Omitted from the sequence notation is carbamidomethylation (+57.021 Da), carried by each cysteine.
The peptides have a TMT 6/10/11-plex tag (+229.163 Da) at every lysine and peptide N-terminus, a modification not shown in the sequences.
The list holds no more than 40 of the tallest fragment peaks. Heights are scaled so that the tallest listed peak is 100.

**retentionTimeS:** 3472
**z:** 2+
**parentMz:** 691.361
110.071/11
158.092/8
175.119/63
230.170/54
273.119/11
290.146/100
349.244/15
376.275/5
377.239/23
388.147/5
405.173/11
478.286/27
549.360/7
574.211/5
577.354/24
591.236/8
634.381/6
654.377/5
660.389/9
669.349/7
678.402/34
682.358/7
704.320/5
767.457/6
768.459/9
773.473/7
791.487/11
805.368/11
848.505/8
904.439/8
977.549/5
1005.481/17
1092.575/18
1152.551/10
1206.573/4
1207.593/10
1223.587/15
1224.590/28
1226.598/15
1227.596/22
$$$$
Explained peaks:
290.146: y2
175.119: y1
230.170: tag ion
678.402: b4
478.286: b2
577.354: b3
377.239: b1
1092.575: b8
1005.481: y9
349.244: a1
405.173: y3
805.368: y7
273.119: y2-NH3
791.487: b5
1207.593: b9
660.389: b4-H2O
591.236: y5
158.092: y1-NH3
904.439: y8
848.505: b6
773.473: b5-H2O
682.358: p-H2O++
549.360: a3
574.211: y5-NH3
977.549: b7
704.320: y6
388.147: y3-NH3
Top hit: FTVTIGEDDR
Match confidence: 0.99
Elemental formula: C57[13C]4H97N14[15N]O21; Theoretical neutral mass: 1380.7088 Da; Share of listed intensity explained: 78%; Protein: Zinc finger CCCH domain-containing protein 18 (Zc3h18, Q0P678); Location: 326-335; Protein's organism: Mus musculus; Order taken from the database: none

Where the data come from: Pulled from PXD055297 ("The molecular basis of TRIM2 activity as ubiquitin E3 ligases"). Species listed for the study: Homo sapiens and Mus musculus. Conditions of this sample: method: TMT isobaric labelling, high pH reversed-phase fractionation, nanoLC-MS/MS DDA; fraction: fraction 10. Digestion: trypsin. Peptides were fragmented with HCD.